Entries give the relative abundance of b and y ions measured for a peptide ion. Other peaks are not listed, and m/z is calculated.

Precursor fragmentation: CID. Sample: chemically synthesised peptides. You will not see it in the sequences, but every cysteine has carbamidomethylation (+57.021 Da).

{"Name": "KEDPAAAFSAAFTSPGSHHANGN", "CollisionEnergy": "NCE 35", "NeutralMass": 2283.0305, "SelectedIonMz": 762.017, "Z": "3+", "productMz": [258.1448,304.1252,342.1716,373.1718,375.1623,397.1704,415.7058,445.6968,459.2218,470.2245,489.2128,494.7404,512.2212,530.2589,539.7367,541.2617,603.7931,612.2988,613.2709,648.7894,649.2801,654.3170,683.3359,684.3080,697.8329,727.8240,736.3121,746.3594,774.8701,793.3336,801.3582,818.3861,830.4043,836.8768,872.3953,886.9156,890.3864,907.9139,917.4363,955.4450,956.4402,977.4184,988.4734,990.9636,1013.9537,1047.9850,1059.5105,1076.4957,1078.4661,1206.5790,1225.5344,1296.5715,1307.6266,1394.6587], "int": [1.00,1.00,2.00,22.00,1.00,1.00,2.00,18.01,3.00,1.00,9.00,4.00,4.00,8.00,4.00,4.00,11.00,8.00,13.00,6.00,8.00,17.00,16.00,8.00,8.00,7.00,8.00,5.00,3.00,10.00,5.00,3.00,8.00,5.00,8.00,4.00,60.99,4.00,6.00,11.00,100.00,26.00,10.00,9.00,14.00,2.00,26.00,13.00,64.01,8.00,7.00,3.00,4.00,7.00], "assignment": ["b2","y3","b7²⁺","b3","y4","y8²⁺","b8²⁺","y9²⁺","b9²⁺","b4","y10²⁺","b10²⁺","y5","b11²⁺","y11²⁺","b5","b12²⁺","b6","y12²⁺","y13²⁺","y6","b13²⁺","b7","y14²⁺","b14²⁺","y15²⁺","y7","b15²⁺","b16²⁺","y8","y16²⁺","b17²⁺","b8","y17²⁺","y18²⁺","b18²⁺","y9","y19²⁺","b9","b19²⁺","y20²⁺","y10","b10","b20²⁺","y21²⁺","b21²⁺","b11","b22²⁺","y11","b12","y12","y13","b13","b14"]}

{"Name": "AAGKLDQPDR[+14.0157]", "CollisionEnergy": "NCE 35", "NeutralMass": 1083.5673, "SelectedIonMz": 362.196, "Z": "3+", "productMz": [143.0815,189.1346,201.1108,278.6581,304.1616,342.6874,401.2143,471.7538,507.2724,529.2729,556.3090,684.3675], "int": [10.00,2.00,6.00,2.00,1.00,13.00,18.99,100.00,21.00,1.00,1.00,2.00], "assignment": ["b2","y1","y3²⁺","b6²⁺","y2","b7²⁺","y3","y8²⁺","y9²⁺","y4","b6","b7"]}

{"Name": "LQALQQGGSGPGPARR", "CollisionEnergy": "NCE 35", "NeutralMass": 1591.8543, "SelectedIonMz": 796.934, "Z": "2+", "productMz": [242.1499,313.1870,399.2225,402.2572,426.2711,427.7332,456.2439,499.3099,520.2732,554.3297,556.3314,584.3025,640.8445,653.3842,676.3631,682.3882,709.8786,710.4056,739.4097,740.3924,854.4591,883.4632,911.4806,940.4847,1039.5392,1094.5588,1167.5978,1191.6117,1262.6488,1280.6818,1351.7189,1418.7499], "int": [36.11,66.65,2.78,2.78,19.45,8.33,8.33,8.33,13.89,27.78,8.33,13.89,30.57,27.78,69.43,25.00,16.66,36.11,22.22,30.57,13.89,13.89,25.00,5.55,13.89,8.33,5.55,2.78,8.33,5.55,2.78,100.00], "assignment": ["b2","b3","y8²⁺","y3","b4","y9²⁺","y10²⁺","y4","y11²⁺","b5","y5","y12²⁺","y13²⁺","y6","y14²⁺","b6","b15²⁺","y7","b7","y15²⁺","y9","b9","y10","b10","y11","b12","y12","b13","b14","y13","y14","b15"]}

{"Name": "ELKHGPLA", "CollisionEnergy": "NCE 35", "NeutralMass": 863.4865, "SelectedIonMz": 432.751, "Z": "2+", "productMz": [203.1390,243.1339,300.1918,311.6872,331.6847,357.2133,368.2292,371.2289,388.2267,494.2722,508.2878,565.3093,622.3671,662.3621], "int": [9.52,14.28,33.33,28.56,9.52,52.39,100.00,9.52,71.44,42.85,9.52,19.04,85.69,4.76], "assignment": ["y2","b2","y3","y6²⁺","b6²⁺","y4","y7²⁺","b3","b7²⁺","y5","b4","b5","y6","b6"]}

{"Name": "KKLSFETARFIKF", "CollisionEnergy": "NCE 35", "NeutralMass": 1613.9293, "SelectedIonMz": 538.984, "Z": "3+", "productMz": [166.0863,229.1603,257.1972,294.1812,355.7210,367.2158,370.2813,391.2396,407.2653,417.7396,441.7634,457.3133,506.2847,531.3087,579.8190,604.3817,623.3350,661.3850,679.8770,710.4348,725.4324,733.4243,743.9245,781.4719,882.5196], "int": [3.00,1.00,3.00,5.00,2.00,3.00,2.00,2.00,3.00,2.00,6.00,5.00,15.00,10.00,6.00,5.00,12.00,60.01,27.00,2.00,73.00,4.00,100.00,1.00,2.00], "assignment": ["y1","b4²⁺","b2","y2","y5²⁺","b6²⁺","b3","y6²⁺","y3","b7²⁺","y7²⁺","b4","y8²⁺","b9²⁺","y9²⁺","b5","y10²⁺","b11²⁺","y11²⁺","y5","b12²⁺","b6","y12²⁺","y6","y7"]}

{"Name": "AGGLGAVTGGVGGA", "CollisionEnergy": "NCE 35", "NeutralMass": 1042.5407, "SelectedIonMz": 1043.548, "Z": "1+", "productMz": [427.2299,518.2569,526.2984,617.3253,627.3461,684.3675,688.3624,741.3890,745.3839,840.4574,858.4680,897.4789,915.4894,954.5003,972.5109], "int": [3.00,20.00,9.00,9.00,11.00,7.00,3.00,18.01,9.00,87.99,4.00,23.00,12.00,100.00,5.00], "assignment": ["b6","y7","b7","y8","b8","b9","y9","b10","y10","b11","y11","b12","y12","b13","y13"]}